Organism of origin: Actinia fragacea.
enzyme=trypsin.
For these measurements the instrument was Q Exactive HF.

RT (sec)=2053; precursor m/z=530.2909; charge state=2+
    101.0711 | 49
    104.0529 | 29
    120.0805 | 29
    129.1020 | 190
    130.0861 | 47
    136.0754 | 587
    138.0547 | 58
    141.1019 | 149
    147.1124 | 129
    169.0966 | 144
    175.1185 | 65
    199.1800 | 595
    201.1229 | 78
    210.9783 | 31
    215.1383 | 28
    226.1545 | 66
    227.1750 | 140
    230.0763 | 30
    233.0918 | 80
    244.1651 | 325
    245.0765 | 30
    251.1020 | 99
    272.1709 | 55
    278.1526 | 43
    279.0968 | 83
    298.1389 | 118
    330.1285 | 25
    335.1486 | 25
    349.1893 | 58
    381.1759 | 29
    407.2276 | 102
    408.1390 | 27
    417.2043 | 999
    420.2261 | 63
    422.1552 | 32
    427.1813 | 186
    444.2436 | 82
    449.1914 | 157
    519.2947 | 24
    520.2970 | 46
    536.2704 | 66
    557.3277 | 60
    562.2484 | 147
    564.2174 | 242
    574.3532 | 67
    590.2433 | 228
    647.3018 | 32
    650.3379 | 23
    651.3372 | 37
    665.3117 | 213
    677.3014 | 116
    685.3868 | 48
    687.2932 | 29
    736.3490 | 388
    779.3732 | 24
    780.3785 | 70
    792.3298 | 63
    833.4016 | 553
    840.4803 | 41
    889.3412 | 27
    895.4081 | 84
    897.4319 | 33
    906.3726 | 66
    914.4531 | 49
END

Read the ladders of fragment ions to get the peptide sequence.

At charge 2+, a precursor m/z of 530.2909 gives a neutral mass of 1058.567 Da.

Stepping through the y ions from the C-terminus, beginning from water plus a proton (19.018):
y1 147.1124: +128.0946 = K
y2 244.1651: +97.0527 = P
y3 407.2276: +163.0625 = Y
y4 536.2704: +129.0428 = E
y5 665.3117: +129.0413 = E
y6 736.3490: +71.0373 = A
y7 833.4016: +97.0526 = P
From the last y ion to the intact peptide (MH+): 226.17 = a gap consistent with L/I + L/I

These steps get as far as (226.17 Da)PAEEYPK, leaving the gaps open.

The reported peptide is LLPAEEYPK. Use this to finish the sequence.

LL accounts for the 226.17 gap (calc. 226.168).
The peptide's calculated mass is 1058.565 Da.

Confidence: 99%
What each peak is:
- 147.1124: y1 +K
- 244.1651: y2 +P
- 407.2276: y3 +Y
- 536.2704: y4 +E
- 665.3117: y5 +E
- 736.3490: y6 +A
- 833.4016: y7 +P
- 417.2043: y7^2
- 227.1750: b2 +LL
- 129.1020: y1-H2O
- 130.0861: y1-NH3
- 226.1545: y2-H2O
- 647.3018: y5-H2O
- 199.1800: a2
- 141.1019: internal PA-CO
- 169.0966: internal PA
- 298.1389: internal PAE
- 330.1285: internal AEE
- 422.1552: internal EEY
- 427.1813: internal PAEE
- 590.2433: internal PAEEY
- 687.2932: internal PAEEYP
- 136.0754: imm(Y)
Probable second peptide in the scan: KISDLQNDLDNC[+57.0215]R, charge 3, m/z 530.92; its peaks: y1 175.1185, y2 335.1486, b4 444.2436, y3 449.1914, b5 557.3277, y4 564.2174, y5 677.3014, b6 685.3868, y6 792.3298, y7 906.3726, b8 914.4531